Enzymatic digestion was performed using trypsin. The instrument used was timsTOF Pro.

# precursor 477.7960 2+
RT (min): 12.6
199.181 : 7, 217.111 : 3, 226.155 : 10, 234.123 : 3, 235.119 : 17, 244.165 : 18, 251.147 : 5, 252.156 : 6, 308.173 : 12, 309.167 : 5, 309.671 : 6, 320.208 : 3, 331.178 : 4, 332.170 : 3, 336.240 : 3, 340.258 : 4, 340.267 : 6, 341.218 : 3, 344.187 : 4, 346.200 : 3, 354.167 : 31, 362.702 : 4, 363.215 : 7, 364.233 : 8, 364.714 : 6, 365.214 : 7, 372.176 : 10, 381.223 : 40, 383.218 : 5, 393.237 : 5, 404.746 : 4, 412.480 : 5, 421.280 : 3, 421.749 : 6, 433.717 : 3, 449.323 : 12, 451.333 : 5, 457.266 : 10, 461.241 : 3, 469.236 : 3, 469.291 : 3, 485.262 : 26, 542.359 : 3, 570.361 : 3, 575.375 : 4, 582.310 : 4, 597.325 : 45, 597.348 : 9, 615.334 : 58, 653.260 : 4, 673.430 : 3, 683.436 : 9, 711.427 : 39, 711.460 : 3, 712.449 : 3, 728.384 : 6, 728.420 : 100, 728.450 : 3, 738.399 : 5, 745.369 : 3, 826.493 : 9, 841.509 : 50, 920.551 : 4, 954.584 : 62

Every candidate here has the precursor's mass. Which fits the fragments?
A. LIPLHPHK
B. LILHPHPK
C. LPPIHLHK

Option: B; peptide: LILHPHPK.

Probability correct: 0.99
Peaks accounted for: 728.420 -> y6, 954.584 -> p, 615.334 -> y5, 841.509 -> y7, 381.223 -> y3, 711.427 -> b6, 485.262 -> internal LHPH, 244.165 -> y2, 235.119 -> internal HP, 308.173 -> y5²⁺, 372.176 -> internal HPH, 226.155 -> y2-H2O, 683.436 -> a6, 364.233 -> internal ILH, 199.181 -> a2, 363.215 -> y3-H2O, 364.714 -> y6²⁺, 340.258 -> b3, 404.746 -> b7²⁺, 469.291 -> p-NH3²⁺, 332.170 -> internal PHP